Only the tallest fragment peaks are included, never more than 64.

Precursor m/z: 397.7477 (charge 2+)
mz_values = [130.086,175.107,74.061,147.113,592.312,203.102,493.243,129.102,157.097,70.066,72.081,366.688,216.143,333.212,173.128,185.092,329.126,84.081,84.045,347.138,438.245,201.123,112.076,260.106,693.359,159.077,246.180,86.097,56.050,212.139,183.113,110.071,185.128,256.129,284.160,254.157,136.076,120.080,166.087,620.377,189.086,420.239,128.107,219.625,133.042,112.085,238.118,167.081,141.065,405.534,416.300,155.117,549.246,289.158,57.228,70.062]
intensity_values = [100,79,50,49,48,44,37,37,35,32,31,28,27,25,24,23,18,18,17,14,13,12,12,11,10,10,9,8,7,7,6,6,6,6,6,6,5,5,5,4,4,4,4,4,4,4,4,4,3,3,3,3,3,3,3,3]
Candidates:
#1 RPPSPIK, probability 0.70
Precursor neutral mass: 793.481 Da
Fragment assignments: 147.113 = y1, 254.157 = b2, 438.245 = b4, 219.625 = b4^2, 129.102 = y1-H2O, 130.086 = y1-NH3, 620.377 = y6-H2O, 420.239 = b4-H2O, 70.066 = immonium P, 84.081 = immonium K-NH3, 86.097 = immonium L/I

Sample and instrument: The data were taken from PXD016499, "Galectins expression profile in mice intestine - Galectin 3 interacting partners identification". Sample from Mus musculus. Experimental condition: strain: C57BL/6; material: jejunum enterocytes. The peptides result from digestion with trypsin. Fragmentation technique: HCD.